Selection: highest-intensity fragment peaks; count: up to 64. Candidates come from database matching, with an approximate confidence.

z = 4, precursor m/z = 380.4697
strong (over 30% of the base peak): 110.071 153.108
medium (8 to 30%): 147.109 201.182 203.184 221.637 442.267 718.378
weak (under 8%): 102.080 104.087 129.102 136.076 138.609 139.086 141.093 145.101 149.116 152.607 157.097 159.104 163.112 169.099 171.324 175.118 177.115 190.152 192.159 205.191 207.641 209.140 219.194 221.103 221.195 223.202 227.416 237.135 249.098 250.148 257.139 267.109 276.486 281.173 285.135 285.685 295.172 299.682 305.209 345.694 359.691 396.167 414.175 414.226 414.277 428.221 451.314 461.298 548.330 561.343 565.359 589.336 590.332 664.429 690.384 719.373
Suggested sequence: (itraq8)-HFEHVNK(itraq8) - firm, 99%
Modifications: an iTRAQ 8-plex tag on the N-terminus and an iTRAQ 8-plex tag on K7 | Chemical formula: C55[13C]14H107N19[15N]2O17 | Precursor mass error: -4.4 ppm | Explained intensity: 50% | Cleavages seen: 6 of 6 | Precursor neutral mass: 1517.850 Da
Fragment ions: 110.071 = imm. H | 209.140 = int HV-28 | 221.637 = b1^2 | 237.135 = int HV | 249.098 = int EH-18 | 267.109 = int EH | 295.172 = b2^2 | 305.209 = whole tag | 359.691 = b3^2 | 414.175 = int FEH | 414.277 = a1 | 428.221 = b4^2 | 442.267 = b1 | 451.314 = y1 | 548.330 = y2-17 | 561.343 = a2 | 565.359 = y2 | 589.336 = b2 | 664.429 = y3 | 690.384 = a3 | 718.378 = b3

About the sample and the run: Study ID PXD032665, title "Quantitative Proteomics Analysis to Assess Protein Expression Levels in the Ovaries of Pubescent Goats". Organism(s): Capra hircus. Sample conditions: strain: Anhui white goat; material: ovary; itraq mix: prepubertal and pubertal ovaries. Protease for the digest: trypsin. Instrument used: Q Exactive HF.